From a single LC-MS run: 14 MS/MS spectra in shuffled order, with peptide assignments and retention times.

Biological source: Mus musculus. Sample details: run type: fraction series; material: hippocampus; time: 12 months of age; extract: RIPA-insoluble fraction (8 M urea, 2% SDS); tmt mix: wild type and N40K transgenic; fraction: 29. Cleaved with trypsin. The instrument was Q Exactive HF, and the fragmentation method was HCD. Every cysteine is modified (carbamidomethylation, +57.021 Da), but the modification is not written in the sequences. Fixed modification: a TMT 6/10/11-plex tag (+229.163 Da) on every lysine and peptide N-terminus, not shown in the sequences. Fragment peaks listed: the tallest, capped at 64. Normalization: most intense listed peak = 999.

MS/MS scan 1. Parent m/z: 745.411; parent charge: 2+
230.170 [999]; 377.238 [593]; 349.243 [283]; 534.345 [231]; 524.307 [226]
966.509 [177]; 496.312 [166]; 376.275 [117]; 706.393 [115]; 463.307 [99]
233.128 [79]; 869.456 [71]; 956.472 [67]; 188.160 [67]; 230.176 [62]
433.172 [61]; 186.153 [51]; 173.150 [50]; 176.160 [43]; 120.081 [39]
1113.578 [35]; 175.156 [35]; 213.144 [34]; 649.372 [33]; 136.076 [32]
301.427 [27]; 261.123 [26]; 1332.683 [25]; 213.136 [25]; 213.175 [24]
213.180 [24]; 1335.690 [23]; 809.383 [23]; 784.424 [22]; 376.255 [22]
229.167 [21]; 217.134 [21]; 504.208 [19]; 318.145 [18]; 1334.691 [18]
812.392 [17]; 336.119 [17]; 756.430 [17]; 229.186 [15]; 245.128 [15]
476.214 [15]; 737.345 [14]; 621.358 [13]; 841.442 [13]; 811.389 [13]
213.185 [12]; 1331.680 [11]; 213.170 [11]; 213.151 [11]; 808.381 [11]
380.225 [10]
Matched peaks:
y1: 376.28
y2: 463.31
y3: 534.35
y4: 649.37
y5: 706.39
y6: 869.46
y7: 966.51
y8: 1113.58
b1: 377.24
b2: 524.31
b3: 621.36
b4: 784.42
b5: 841.44
b6: 956.47
a1: 349.24
a2: 496.31
a4: 756.43
internal FP-CO: 217.13
internal PY-CO: 233.13
internal FP: 245.13
internal PY: 261.12
internal PYG: 318.15
internal YGD: 336.12
internal PYGD: 433.17
internal PYGDA: 504.21
imm F: 120.08
imm Y: 136.08
whole tag: 230.17
Peptide call: FFPYGDASK (0.99)
Retention time: 68.0 min

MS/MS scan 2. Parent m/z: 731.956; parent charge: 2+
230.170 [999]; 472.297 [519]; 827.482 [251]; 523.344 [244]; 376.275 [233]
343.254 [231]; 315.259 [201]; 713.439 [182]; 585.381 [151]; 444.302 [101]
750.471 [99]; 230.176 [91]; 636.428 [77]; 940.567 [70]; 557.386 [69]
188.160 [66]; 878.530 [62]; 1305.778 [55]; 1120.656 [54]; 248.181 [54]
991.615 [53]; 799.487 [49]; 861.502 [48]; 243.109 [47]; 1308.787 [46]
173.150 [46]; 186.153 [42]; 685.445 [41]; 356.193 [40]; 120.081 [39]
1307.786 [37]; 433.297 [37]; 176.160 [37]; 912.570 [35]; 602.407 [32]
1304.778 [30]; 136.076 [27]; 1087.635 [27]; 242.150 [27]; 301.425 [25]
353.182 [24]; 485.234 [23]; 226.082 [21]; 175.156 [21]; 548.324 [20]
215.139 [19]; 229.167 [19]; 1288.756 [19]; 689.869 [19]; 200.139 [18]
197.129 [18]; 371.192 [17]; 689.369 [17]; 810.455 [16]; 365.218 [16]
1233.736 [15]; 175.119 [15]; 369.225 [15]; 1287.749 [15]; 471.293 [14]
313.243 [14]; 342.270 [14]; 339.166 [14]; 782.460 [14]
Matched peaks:
y1: 376.28
y2: 523.34
y3: 636.43
y4: 750.47
y5: 878.53
y6: 991.62
y7: 1120.66
b1: 343.25
b2: 472.30
b3: 585.38
b4: 713.44
b5: 827.48
b6: 940.57
b7: 1087.64
y5-NH3: 861.50
b5-NH3: 810.46
a1: 315.26
a2: 444.30
a3: 557.39
a4: 685.45
a5: 799.49
a6: 912.57
internal IQ: 242.15
internal QN: 243.11
internal EIQ-H2O: 353.18
internal IQN: 356.19
internal EIQ: 371.19
internal EIQN: 485.23
imm F: 120.08
whole tag: 230.17
Peptide call: IEIQNIFK (0.99)
Retention time: 90.9 min

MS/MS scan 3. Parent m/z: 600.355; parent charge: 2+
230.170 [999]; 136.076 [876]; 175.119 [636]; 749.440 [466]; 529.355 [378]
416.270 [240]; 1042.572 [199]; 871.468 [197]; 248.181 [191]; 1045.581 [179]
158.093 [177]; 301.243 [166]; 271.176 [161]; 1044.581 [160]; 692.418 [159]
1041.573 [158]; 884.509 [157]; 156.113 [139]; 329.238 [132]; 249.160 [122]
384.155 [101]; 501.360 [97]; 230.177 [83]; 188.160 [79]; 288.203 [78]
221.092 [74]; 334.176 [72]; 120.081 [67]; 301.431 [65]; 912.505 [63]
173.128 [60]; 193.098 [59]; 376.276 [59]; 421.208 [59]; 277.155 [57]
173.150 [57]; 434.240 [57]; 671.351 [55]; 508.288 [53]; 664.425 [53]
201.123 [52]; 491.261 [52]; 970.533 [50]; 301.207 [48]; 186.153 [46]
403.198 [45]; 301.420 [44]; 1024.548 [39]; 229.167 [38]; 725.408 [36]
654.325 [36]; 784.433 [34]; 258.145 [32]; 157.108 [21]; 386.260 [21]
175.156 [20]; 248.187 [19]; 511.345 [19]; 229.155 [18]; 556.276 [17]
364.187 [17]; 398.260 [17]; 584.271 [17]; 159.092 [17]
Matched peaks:
y1: 175.12
y2: 288.20
y4: 508.29
y5: 671.35
y6: 784.43
y7: 871.47
b1: 329.24
b2: 416.27
b3: 529.36
b4: 692.42
b5: 749.44
b6: 912.51
y1-H2O: 157.11
y1-NH3: 158.09
y2-NH3: 271.18
y3-NH3: 434.24
y4-NH3: 491.26
y5-NH3: 654.33
b2-H2O: 398.26
b3-H2O: 511.35
a1: 301.24
a3: 501.36
a4: 664.43
a6: 884.51
internal SL-CO: 173.13
internal YG-CO: 193.10
internal SL: 201.12
internal YG: 221.09
internal LY-CO: 249.16
internal LY: 277.16
internal LYG: 334.18
internal SLY: 364.19
internal YGY: 384.16
internal SLYG: 421.21
imm Y: 136.08
whole tag: 230.17
Peptide call: VSLYGYLR (0.99)
Retention time: 72.4 min

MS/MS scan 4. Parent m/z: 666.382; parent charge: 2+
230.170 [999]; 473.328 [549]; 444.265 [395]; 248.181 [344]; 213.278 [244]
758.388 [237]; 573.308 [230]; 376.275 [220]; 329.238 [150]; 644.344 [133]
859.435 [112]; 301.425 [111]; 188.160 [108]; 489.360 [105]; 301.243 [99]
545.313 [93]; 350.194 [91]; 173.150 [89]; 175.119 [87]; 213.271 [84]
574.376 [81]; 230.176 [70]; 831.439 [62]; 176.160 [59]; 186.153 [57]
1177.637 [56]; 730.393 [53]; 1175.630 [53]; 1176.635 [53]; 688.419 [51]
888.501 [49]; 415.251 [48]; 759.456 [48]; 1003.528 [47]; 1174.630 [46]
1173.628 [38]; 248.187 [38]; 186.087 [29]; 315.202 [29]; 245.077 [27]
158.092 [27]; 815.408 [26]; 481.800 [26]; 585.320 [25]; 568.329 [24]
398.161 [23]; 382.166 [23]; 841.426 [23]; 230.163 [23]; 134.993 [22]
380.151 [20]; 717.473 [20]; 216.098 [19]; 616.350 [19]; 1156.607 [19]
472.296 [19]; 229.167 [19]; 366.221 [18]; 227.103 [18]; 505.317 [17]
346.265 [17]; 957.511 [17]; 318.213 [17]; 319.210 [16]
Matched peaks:
y1: 376.28
y2: 473.33
y3: 574.38
y4: 688.42
y5: 759.46
y6: 888.50
y7: 1003.53
b1: 329.24
b2: 444.27
b3: 573.31
b4: 644.34
b5: 758.39
b6: 859.44
b6-H2O: 841.43
a1: 301.24
a3: 545.31
a4: 616.35
a5: 730.39
a6: 831.44
internal AN-CO: 158.09
internal AN: 186.09
internal NT: 216.10
internal DE: 245.08
whole tag: 230.17
Peptide call: VDEANTPK (0.99)
Retention time: 25.5 min

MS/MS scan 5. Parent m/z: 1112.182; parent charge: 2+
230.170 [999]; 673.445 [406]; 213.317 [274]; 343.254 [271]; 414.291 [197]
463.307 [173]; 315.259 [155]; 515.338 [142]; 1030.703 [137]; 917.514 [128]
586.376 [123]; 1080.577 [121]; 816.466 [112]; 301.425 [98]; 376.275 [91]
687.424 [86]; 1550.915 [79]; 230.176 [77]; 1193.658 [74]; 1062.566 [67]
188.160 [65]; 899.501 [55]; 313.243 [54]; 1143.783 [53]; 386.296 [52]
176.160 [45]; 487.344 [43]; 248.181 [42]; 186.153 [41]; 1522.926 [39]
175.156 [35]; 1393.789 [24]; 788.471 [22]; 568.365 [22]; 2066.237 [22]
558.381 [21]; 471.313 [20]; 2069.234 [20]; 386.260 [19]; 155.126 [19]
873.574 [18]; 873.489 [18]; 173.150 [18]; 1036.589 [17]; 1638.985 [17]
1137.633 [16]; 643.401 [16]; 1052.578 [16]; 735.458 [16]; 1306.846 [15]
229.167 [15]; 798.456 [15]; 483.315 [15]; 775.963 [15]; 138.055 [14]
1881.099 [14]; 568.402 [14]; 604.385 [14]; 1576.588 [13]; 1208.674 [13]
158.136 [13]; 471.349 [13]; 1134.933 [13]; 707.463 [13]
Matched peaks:
y1: 376.28
y2: 463.31
y4: 673.45
y5: 1030.70
y6: 1143.78
y7: 1306.85
y13: 1881.10
b1: 343.25
b2: 414.29
b3: 515.34
b4: 586.38
b5: 687.42
b6: 816.47
b7: 917.51
b8: 1080.58
b9: 1193.66
b10: 1550.92
b10^2: 775.96
y3-H2O: 558.38
b4-H2O: 568.37
b6-H2O: 798.46
b7-H2O: 899.50
b8-H2O: 1062.57
a1: 315.26
a2: 386.30
a3: 487.34
a6: 788.47
a8: 1052.58
a10: 1522.93
internal IK: 471.35
internal IKP: 568.40
internal TYIK: 735.46
whole tag: 230.17
Peptide call: LATATETYIKPISK (0.99)
Retention time: 75.5 min

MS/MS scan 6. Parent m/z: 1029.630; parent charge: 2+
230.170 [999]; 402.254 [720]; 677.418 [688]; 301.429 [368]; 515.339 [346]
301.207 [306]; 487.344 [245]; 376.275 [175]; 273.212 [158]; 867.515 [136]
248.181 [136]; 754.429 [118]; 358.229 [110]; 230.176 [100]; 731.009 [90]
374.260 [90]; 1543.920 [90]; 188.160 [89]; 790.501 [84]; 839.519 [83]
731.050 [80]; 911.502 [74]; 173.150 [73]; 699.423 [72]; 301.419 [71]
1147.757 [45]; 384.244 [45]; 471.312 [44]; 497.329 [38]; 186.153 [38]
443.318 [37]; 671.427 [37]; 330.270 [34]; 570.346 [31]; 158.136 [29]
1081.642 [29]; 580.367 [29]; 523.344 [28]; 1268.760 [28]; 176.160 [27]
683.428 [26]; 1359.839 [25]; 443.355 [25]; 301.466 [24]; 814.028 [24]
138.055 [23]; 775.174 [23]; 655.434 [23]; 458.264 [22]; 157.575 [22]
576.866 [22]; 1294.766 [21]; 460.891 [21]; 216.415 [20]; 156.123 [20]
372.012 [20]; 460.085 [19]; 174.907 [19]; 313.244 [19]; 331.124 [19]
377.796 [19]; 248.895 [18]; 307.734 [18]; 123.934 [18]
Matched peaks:
y1: 376.28
y2: 523.34
y3: 580.37
y4: 677.42
y5: 790.50
y6: 1147.76
y8: 1359.84
y10: 1543.92
b1: 301.21
b2: 402.25
b3: 515.34
b5: 699.42
b7: 911.50
b8: 1268.76
b2-H2O: 384.24
b3-H2O: 497.33
a1: 273.21
a2: 374.26
a3: 487.34
a5: 671.43
internal PDK: 570.35
internal PDKL: 683.43
internal PSPDK: 754.43
internal PSPDKL: 867.52
whole tag: 230.17
Peptide call: ATLPSPDKLPGFK (0.99)
Retention time: 83.4 min

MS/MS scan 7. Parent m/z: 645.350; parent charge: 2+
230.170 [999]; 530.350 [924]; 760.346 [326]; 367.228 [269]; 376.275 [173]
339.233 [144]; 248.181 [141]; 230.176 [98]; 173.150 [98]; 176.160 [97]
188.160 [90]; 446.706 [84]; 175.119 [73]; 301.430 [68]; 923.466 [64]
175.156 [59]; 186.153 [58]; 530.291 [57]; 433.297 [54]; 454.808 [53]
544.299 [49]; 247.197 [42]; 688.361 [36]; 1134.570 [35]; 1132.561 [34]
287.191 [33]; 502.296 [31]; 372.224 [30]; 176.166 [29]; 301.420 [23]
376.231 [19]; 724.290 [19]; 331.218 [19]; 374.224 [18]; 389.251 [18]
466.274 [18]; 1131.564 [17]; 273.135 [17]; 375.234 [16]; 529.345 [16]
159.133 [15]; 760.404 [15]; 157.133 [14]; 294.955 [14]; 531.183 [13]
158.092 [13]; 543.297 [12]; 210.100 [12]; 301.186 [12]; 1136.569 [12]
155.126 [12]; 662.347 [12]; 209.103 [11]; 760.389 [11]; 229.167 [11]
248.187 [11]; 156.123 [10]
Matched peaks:
y1: 376.28
y2: 433.30
y3: 530.35
y5: 760.40
y6: 923.47
b1: 367.23
b2: 530.29
b4: 760.35
a1: 339.23
a2: 502.30
whole tag: 230.17
Peptide call: HYDDPGK (0.95)
Retention time: 20.2 min

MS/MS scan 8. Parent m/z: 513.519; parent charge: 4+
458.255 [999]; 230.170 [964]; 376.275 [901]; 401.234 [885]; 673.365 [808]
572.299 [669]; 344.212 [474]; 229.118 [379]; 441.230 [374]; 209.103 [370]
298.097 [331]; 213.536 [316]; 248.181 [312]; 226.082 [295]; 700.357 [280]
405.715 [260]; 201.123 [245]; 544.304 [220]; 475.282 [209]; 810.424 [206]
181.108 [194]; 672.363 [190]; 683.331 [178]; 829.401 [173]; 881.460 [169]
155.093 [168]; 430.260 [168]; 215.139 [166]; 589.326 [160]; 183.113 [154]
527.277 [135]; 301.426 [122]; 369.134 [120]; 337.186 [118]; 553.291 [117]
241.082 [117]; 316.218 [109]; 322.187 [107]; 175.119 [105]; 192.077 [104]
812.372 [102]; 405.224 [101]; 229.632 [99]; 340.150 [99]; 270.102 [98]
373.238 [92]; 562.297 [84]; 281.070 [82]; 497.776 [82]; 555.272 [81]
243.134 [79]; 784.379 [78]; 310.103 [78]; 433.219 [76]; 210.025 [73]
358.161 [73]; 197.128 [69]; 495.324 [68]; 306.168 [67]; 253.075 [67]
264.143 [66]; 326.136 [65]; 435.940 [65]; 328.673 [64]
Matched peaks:
y1: 376.28
y3: 673.37
y3^2: 337.19
y4: 810.42
y4^2: 405.72
y5: 881.46
y5^2: 441.23
y6^2: 497.78
y7^2: 562.30
b1: 344.21
b2: 401.23
b3: 458.26
b4: 572.30
b5: 700.36
b6: 829.40
y2-H2O: 495.32
y3-NH3^2: 328.67
y7-H2O^2: 553.29
b4-NH3: 555.27
b5-NH3: 683.33
b6-NH3: 812.37
a1: 316.22
a2: 373.24
a3: 430.26
a4: 544.30
a5: 672.36
internal AH-CO: 181.11
internal EV-CO: 201.12
internal AH: 209.10
internal EI-CO: 215.14
internal EV: 229.12
internal EI: 243.13
internal HC-CO: 270.10
internal HC: 298.10
internal IAH: 322.19
internal EVE-H2O: 340.15
internal EVE: 358.16
internal AHC: 369.13
whole tag: 230.17
Peptide call: NGGNQEVEIAHCHK (0.99)
Retention time: 23.3 min

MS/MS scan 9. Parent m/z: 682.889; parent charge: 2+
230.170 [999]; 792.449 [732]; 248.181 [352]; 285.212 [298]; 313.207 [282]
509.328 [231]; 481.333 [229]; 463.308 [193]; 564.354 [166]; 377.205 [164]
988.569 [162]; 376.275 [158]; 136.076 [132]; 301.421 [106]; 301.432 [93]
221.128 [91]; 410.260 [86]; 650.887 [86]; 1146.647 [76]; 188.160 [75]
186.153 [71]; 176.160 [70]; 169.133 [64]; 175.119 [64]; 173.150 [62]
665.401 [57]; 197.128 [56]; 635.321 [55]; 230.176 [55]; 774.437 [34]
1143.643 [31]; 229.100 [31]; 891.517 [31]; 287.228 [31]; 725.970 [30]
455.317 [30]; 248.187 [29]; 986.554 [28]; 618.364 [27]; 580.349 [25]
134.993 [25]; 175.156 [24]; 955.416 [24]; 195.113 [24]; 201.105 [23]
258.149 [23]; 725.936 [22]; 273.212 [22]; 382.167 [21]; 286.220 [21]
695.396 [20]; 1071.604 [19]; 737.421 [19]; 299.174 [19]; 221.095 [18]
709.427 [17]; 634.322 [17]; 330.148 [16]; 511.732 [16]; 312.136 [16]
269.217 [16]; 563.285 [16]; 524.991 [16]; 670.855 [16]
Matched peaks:
y1: 376.28
y2: 463.31
y3: 564.35
y4: 695.40
y5: 792.45
y6: 891.52
y7: 988.57
b1: 377.21
y5-H2O: 774.44
b2-CH4SO: 410.26
b3-CH4SO: 509.33
b5-CH4SO: 737.42
parent-CH4SO^2: 650.89
internal PMT-H2O: 312.14
internal PMT: 330.15
whole tag: 230.17
Peptide call: M(ox)PVPMTSK (0.99)
Retention time: 35.7 min

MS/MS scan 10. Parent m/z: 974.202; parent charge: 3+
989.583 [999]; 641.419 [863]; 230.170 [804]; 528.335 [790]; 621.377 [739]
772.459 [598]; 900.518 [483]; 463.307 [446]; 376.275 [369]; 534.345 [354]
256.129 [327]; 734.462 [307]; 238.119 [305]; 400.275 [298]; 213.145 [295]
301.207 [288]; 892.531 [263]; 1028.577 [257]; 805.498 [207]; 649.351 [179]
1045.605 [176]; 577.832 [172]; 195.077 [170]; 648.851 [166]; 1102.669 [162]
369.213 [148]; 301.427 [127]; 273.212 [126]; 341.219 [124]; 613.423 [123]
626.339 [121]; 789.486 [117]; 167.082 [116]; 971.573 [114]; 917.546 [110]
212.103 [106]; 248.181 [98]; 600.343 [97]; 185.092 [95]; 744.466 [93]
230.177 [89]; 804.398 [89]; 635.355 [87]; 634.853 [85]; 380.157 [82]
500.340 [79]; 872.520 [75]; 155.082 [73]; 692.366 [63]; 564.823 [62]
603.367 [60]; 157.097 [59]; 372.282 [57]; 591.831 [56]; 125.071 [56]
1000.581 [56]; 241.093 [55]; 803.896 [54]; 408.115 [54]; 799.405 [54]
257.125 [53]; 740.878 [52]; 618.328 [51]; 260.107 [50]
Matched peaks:
y1: 376.28
y2: 463.31
y3: 534.35
y4: 621.38
y5: 734.46
y6: 805.50
y7: 892.53
y8: 989.58
y9: 1102.67
b1: 301.21
b2: 400.28
b3: 528.34
b4: 641.42
b5: 772.46
b6: 900.52
b7: 1028.58
y4-H2O: 603.37
y8-H2O: 971.57
a1: 273.21
a2: 372.28
a3: 500.34
a4: 613.42
a5: 744.47
a6: 872.52
a7: 1000.58
internal PS-CO: 157.10
internal PS-H2O: 167.08
internal PS: 185.09
internal PSA-H2O: 238.12
internal PSA: 256.13
internal QQ: 257.13
internal MQ: 260.11
internal VQL: 341.22
internal LPSA: 369.21
whole tag: 230.17
Peptide call: AVQLMQQM(ox)ANSNGSILPSALSASK (0.90)
Retention time: 84.0 min

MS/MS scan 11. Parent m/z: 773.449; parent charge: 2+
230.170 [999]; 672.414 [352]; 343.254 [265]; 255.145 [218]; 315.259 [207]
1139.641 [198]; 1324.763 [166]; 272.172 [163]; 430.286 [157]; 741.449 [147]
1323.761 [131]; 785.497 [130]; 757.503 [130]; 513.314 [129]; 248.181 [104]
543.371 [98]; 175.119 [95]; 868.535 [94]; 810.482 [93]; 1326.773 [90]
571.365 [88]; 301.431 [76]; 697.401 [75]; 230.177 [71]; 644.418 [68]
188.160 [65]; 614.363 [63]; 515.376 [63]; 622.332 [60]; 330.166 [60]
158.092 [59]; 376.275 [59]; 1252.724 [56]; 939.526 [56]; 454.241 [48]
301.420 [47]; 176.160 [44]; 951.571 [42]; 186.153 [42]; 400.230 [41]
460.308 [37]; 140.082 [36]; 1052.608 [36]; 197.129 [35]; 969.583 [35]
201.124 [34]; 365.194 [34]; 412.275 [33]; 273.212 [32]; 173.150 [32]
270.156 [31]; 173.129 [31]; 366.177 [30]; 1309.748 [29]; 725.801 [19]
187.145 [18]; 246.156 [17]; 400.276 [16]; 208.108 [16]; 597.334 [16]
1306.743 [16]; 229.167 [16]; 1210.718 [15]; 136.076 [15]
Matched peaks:
y1: 175.12
y2: 272.17
y3: 400.23
y4: 513.31
y5: 614.36
b1: 343.25
b2: 430.29
b3: 543.37
b4: 672.41
b5: 785.50
y1-NH3: 158.09
y2-NH3: 255.15
y5-NH3: 597.33
y6-CH4SO: 697.40
y7-CH4SO: 810.48
y8-CH4SO: 939.53
y9-CH4SO: 1052.61
y10-CH4SO: 1139.64
b2-H2O: 412.28
b6-CH4SO: 868.54
b7-CH4SO: 969.58
b9-CH4SO: 1210.72
a1: 315.26
a3: 515.38
a4: 644.42
a5: 757.50
parent-CH4SO^2: 741.45
internal SLE: 330.17
whole tag: 230.17
Peptide call: ISLEIM(ox)TLQPR (0.99)
Retention time: 84.4 min

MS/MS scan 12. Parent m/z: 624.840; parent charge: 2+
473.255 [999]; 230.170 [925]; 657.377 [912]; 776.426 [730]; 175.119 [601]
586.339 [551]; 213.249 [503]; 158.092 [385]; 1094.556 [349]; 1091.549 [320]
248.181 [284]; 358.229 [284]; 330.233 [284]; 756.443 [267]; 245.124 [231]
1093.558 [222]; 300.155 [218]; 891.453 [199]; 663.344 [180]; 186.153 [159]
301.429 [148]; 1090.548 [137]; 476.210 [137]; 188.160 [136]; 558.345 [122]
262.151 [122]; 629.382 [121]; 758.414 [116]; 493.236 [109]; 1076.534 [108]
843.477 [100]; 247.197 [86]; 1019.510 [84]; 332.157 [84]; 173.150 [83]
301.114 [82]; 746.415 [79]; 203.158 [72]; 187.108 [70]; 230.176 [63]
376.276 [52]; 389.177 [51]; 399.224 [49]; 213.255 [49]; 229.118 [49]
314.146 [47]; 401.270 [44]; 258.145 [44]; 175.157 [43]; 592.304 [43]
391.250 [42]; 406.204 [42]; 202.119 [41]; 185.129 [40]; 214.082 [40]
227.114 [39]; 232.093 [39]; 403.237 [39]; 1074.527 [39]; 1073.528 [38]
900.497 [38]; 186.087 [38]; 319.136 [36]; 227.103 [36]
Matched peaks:
y1: 175.12
y2: 262.15
y4: 406.20
y5: 493.24
y6: 592.30
y7: 663.34
y8: 776.43
y9: 891.45
b1: 358.23
b2: 473.26
b3: 586.34
b4: 657.38
b5: 756.44
b6: 843.48
b7: 900.50
y1-NH3: 158.09
y2-NH3: 245.12
y3-NH3: 332.16
y4-NH3: 389.18
y5-NH3: 476.21
y8-H2O: 758.41
a1: 330.23
a3: 558.35
a4: 629.38
internal LA: 185.13
internal VS: 187.11
internal SGS-H2O: 214.08
internal DL: 229.12
internal SGS: 232.09
internal AVS: 258.15
internal DLA: 300.16
internal DLAV: 399.22
whole tag: 230.17
Peptide call: QDLAVSGSSR (0.99)
Retention time: 22.2 min

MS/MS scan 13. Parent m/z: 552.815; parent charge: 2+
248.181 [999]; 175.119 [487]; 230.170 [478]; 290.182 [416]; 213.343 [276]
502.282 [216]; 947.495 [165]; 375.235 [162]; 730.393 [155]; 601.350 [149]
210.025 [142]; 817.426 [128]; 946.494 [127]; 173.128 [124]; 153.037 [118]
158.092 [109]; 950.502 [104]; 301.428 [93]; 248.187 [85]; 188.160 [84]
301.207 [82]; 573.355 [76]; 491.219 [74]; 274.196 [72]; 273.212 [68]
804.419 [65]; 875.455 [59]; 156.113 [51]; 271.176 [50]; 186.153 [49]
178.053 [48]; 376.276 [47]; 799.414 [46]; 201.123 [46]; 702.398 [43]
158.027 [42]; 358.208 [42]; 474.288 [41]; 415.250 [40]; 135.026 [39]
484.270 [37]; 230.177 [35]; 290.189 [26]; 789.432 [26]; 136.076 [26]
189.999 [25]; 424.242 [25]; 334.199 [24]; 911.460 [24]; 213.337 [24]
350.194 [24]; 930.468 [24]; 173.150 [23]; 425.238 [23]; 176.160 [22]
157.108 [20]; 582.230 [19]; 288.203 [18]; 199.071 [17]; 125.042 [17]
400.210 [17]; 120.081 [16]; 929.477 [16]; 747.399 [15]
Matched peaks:
y1: 175.12
y2: 288.20
y3: 375.24
y7: 747.40
y8: 804.42
b1: 301.21
b3: 415.25
b4: 502.28
b5: 601.35
b6: 730.39
b7: 817.43
y1-H2O: 157.11
y1-NH3: 158.09
y2-NH3: 271.18
y3-NH3: 358.21
b4-H2O: 484.27
b7-H2O: 799.41
a1: 273.21
a4: 474.29
a5: 573.36
a6: 702.40
a7: 789.43
whole tag: 230.17
Peptide call: AGGSVESLR (0.99)
Retention time: 24.4 min

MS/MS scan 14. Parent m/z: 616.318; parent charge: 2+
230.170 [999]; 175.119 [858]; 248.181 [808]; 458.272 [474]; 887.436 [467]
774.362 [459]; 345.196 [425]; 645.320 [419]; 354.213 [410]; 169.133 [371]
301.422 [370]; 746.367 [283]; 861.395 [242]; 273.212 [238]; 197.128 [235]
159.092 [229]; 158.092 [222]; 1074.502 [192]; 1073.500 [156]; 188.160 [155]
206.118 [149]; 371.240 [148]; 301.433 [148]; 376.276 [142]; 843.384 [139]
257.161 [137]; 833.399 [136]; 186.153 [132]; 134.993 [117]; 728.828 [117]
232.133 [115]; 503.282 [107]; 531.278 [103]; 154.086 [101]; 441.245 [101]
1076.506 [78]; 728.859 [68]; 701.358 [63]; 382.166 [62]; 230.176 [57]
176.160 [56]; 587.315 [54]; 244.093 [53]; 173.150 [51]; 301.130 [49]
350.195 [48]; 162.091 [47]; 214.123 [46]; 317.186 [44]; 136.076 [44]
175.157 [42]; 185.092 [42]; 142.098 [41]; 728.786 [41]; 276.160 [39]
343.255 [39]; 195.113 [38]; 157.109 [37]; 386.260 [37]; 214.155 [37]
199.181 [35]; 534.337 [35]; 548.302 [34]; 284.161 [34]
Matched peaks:
y1: 175.12
y3: 371.24
y4: 458.27
y5: 587.32
y6: 701.36
y7: 887.44
b1: 345.20
b2: 531.28
b3: 645.32
b4: 774.36
b5: 861.40
y1-H2O: 157.11
y1-NH3: 158.09
y2-NH3: 257.16
y3-NH3: 354.21
y4-NH3: 441.25
b5-H2O: 843.38
a2: 503.28
a4: 746.37
a5: 833.40
internal PV-CO: 169.13
internal SP: 185.09
internal PV: 197.13
internal NE: 244.09
internal SPV: 284.16
internal WN: 301.13
imm W: 159.09
whole tag: 230.17
Peptide call: DWNESPVR (0.99)
Retention time: 32.7 min